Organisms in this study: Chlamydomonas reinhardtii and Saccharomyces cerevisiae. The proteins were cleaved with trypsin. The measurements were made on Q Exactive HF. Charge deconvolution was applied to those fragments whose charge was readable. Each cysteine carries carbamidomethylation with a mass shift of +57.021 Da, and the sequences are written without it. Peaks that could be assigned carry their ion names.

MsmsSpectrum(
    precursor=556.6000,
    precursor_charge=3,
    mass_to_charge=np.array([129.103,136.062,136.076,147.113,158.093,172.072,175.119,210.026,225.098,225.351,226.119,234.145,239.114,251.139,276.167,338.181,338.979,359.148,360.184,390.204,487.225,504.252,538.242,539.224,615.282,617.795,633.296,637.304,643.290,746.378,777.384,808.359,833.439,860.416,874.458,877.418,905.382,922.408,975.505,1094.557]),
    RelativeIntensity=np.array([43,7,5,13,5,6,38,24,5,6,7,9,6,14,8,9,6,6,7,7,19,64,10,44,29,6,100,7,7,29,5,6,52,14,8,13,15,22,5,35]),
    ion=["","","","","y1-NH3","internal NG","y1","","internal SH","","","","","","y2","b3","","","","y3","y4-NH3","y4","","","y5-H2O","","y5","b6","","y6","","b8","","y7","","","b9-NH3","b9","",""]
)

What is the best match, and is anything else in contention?
ISHANNNGNIENNTR (firm, 99%)